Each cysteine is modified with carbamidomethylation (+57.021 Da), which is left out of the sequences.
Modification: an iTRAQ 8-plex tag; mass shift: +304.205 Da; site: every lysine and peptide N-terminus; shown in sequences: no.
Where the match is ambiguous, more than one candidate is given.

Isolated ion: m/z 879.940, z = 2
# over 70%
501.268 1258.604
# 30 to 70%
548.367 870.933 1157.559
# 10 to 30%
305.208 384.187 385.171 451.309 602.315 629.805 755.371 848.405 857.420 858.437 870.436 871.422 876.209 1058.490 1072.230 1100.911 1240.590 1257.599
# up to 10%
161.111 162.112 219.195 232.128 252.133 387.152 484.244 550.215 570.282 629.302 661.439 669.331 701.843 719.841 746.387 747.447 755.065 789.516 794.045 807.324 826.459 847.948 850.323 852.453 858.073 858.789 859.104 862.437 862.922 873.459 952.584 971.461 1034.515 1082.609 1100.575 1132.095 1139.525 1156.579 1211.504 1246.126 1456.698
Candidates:
#1 TDTSDFSVTPTANV, probability 80%
Observed mass: 1757.865 Da
Annotation:
- y2, 232.13
- y5, 501.27
- y6, 602.32
- b6, 971.46
- b7, 1058.49
- b8, 1157.56
- b9, 1258.60
- b11, 1456.70
- y5-NH3, 484.24
- b9-H2O, 1240.59
- parent-H2O++, 870.93
- parent-NH3++, 871.42
- PTAN internal, 384.19

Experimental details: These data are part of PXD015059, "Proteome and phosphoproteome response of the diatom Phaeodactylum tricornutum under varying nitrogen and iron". Sample: Phaeodactylum tricornutum. The sample: material: cells. Proteolysis was carried out with trypsin. The instrument was LTQ Orbitrap Velos.